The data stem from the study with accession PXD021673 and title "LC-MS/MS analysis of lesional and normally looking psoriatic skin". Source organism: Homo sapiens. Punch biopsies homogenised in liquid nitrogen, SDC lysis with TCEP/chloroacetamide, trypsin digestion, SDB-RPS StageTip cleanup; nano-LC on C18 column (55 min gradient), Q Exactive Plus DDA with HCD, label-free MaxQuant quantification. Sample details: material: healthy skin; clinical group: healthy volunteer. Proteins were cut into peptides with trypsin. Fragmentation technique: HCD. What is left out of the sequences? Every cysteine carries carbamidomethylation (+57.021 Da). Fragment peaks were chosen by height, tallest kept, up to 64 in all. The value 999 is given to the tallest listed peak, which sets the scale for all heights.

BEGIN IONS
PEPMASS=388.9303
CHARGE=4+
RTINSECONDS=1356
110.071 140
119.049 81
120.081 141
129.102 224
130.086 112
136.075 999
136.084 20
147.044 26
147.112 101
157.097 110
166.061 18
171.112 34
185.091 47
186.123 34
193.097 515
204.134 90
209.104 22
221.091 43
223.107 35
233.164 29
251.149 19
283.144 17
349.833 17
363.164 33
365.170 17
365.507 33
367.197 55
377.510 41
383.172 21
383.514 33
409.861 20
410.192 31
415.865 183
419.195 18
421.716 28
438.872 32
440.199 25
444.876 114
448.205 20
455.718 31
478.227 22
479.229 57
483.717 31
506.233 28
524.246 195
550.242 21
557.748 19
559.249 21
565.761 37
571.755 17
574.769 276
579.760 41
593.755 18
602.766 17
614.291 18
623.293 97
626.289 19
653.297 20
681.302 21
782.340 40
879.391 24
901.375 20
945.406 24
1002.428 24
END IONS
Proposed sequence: GYSPTHREEEYGK
Confidence: secure
Elemental formula: C67H97N19O24 | Protein: Filaggrin (FLG, P20930) | Protein's organism: Homo sapiens | Order not shown by the fragments: G1-Y2, R7-E10
Peak annotations: 147.112: y1, 204.134: y2, 367.197: y3, 455.718: y7 2+, 524.246: y8 2+, 349.833: y8 3+, 574.769: y9 2+, 383.514: y9 3+, 623.293: y10 2+, 415.865: y10 3+, 444.876: y11 3+, 221.091: b2, 593.755: b10 2+, 129.102: y1-H2O, 130.086: y1-NH3, 186.123: y2-H2O, 478.227: y4-H2O, 565.761: y9-H2O 2+, 614.291: y10-H2O 2+, 193.097: a2, 157.097: int SP-CO, 185.091: int SP, 110.071: immonium H, 136.075: immonium Y